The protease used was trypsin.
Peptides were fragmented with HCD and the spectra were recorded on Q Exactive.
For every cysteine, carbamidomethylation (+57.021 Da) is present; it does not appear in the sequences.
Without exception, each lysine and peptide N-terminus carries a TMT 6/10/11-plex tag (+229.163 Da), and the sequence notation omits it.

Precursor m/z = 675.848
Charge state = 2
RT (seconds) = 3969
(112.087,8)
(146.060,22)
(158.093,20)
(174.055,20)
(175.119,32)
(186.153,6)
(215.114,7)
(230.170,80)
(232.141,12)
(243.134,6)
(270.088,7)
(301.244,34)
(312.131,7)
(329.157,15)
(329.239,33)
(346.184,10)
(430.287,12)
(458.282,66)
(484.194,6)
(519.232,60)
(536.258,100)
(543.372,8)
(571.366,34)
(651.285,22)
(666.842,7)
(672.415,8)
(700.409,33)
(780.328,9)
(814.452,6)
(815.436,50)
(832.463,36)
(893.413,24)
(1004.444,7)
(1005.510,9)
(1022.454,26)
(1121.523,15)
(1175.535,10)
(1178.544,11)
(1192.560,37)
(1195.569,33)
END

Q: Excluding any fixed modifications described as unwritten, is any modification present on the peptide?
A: Yes, as follows: oxidation to kynurenine on W6.

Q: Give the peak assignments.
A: y1 +R (175.119), y2 +G (232.141), y3 +N (346.184), y4 +W[Trp->Kynurenin] (536.258), y5 +D (651.285), y6 +E (780.328), y7 +L (893.413), y8 +E (1022.454), b1 +V (329.239), b2 +E (458.282), b3 +L (571.366), b4 +E (700.409), b5 +D (815.436), b6 +W[Trp->Kynurenin] (1005.510), y1-NH3 (158.093), y2-NH3 (215.114), y3-NH3 (329.157), y4-NH3 (519.232), y8-H2O (1004.444), a1 (301.244), a2 (430.287), a3 (543.372), a4 (672.415), prec-H2O^2 (666.842), int EL (243.134), imm(R-NH3) (112.087), whole tag (230.170)

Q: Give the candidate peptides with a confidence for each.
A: VELEDW[Trp->Kynurenin]NGR (strong, 90%)

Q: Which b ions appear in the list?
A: b1, b2, b3, b4, b5 and b6.

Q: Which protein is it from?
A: Fibrinogen gamma chain (FGG, P02679), residues 274 to 282.

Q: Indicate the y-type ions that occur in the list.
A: y1, y2, y3, y4, y5, y6, y7 and y8.